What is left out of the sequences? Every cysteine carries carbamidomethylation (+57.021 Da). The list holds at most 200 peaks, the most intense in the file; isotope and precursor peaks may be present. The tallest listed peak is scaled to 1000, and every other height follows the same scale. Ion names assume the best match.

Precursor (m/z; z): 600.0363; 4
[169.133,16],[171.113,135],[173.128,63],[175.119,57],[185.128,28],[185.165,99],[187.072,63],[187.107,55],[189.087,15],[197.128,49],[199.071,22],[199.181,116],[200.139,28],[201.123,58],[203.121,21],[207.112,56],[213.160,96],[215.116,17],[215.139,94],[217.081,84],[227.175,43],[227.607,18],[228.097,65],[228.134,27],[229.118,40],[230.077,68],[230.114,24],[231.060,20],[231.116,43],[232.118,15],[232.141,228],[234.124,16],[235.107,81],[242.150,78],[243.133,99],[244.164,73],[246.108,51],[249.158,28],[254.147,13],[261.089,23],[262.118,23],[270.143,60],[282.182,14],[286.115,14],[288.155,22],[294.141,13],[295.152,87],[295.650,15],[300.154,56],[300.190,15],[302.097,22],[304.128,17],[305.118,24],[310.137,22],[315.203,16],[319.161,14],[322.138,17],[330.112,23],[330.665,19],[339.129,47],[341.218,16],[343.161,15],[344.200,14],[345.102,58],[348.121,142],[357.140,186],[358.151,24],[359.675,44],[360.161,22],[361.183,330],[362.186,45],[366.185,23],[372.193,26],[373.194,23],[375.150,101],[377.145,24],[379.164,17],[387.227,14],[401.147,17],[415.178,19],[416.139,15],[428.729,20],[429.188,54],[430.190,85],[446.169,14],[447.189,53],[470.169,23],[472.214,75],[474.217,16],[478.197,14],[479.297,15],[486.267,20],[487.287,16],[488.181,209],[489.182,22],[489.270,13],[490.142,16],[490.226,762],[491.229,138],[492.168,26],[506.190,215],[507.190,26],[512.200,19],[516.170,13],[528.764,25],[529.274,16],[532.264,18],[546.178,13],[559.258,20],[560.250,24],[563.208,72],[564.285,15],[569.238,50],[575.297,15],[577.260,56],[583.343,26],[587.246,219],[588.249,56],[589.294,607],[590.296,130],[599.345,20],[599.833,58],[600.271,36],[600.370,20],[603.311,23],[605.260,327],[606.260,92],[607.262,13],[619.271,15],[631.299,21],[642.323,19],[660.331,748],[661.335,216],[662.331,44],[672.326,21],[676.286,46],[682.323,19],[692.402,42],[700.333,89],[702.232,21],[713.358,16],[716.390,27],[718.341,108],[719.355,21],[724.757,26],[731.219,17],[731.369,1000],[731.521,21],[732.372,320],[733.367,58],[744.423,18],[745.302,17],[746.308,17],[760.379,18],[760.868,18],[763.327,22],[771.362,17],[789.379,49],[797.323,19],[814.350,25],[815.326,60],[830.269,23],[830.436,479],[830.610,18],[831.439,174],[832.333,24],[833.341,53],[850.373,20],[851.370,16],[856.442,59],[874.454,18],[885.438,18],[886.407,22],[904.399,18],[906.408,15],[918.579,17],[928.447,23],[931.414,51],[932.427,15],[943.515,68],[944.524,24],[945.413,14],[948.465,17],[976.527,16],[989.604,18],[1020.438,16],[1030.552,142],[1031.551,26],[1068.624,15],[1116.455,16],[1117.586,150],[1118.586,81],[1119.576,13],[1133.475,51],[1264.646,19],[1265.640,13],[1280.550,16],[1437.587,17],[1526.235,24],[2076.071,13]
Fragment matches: 171.113 = VA internal | 173.128 = SI-CO internal | 175.119 = y_1 | 185.128 = LA internal | 185.165 = VL-CO internal | 187.072 = AD internal | 189.087 = SE-CO internal | 199.071 = SE-H2O internal | 201.123 = SI internal | 203.121 = MV-CO internal | 207.112 = FS-CO internal | 213.160 = VL internal | 215.116 = y_2-NH3 | 217.081 = SE internal | 228.097 = b_3-H2O | 229.118 = VE internal | 230.077 = DN internal | 231.060 = DD internal | 231.116 = MV internal | 232.118 = MV internal 13C | 232.141 = y_2 | 234.124 = NF-CO internal | 235.107 = FS internal | 242.150 = VAA internal | 246.108 = b_3 | 261.089 = EM internal | 262.118 = NF internal | 270.143 = SSI-H2O internal | 282.182 = SIV-H2O internal | 288.155 = SSI internal | 295.152 = y_5^2 | 300.154 = LAD internal | 300.190 = SIV internal | 302.097 = ADD internal | 304.128 = FSS-H2O internal | 322.138 = FSS internal | 330.112 = SEM-H2O internal | 330.665 = y_6^2 | 341.218 = VAAV internal | 344.200 = MVL internal | 345.102 = DDN internal | 348.121 = SEM internal | 357.140 = b_4-H2O | 360.161 = EMV internal | 361.183 = y_3 | 362.186 = y_3 13C | 366.185 = y_7^2 | 375.150 = b_4 | 377.145 = DNF internal | 387.227 = SSIV internal | 416.139 = ADDN internal | 447.189 = SEMV internal | 472.214 = y_4-H2O | 478.197 = a_5 | 488.181 = b_5-H2O | 489.182 = b_5-H2O 13C | 490.226 = y_4 | 491.229 = y_4 13C | 506.190 = b_5 | 507.190 = b_5 13C | 577.260 = a_6 | 587.246 = b_6-H2O | 588.249 = b_6-H2O 13C | 589.294 = y_5 | 590.296 = y_5 13C | 605.260 = b_6 | 606.260 = b_6 13C | 607.262 = b_6 13C2 | 642.323 = y_6-H2O | 660.331 = y_6 | 661.335 = y_6 13C | 700.333 = b_7-H2O | 713.358 = y_7-H2O | 718.341 = b_7 | 731.369 = y_7 | 732.372 = y_7 13C | 771.362 = b_8-H2O | 789.379 = b_8 | 830.436 = y_8 | 831.439 = y_8 13C | 904.399 = b_9 | 943.515 = y_9 | 944.524 = y_9 13C | 1030.552 = y_10 | 1031.551 = y_10 13C | 1116.455 = b_11-NH3 | 1117.586 = y_11 | 1118.586 = y_11 13C | 1133.475 = b_11 | 1264.646 = y_12 | 1265.640 = y_12 13C | 1280.550 = b_12 | 1437.587 = b_14-NH3
Best candidate: SASEMVLADDNFSSIVAAVEEGR
Probability correct: 99%
Modified residues: none
Calculated mass: 2396.1166 Da
Error: -0.2 ppm
Intensity explained: 77%
From protein: Calcium-transporting ATPase (PSYICH_LOCUS15424, A0A9P0DBF1)
Observed mass: 2396.116 Da
Order not shown by the fragments: S1-S3, D10-N11

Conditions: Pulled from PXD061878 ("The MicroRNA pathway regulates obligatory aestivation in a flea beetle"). The sample was prepared from Psylliodes chrysocephalus. Sample conditions: material: whole body, adult females (pool of 4). Enzyme: trypsin. Mass spectrometer: Q Exactive. Fragmentation method: HCD.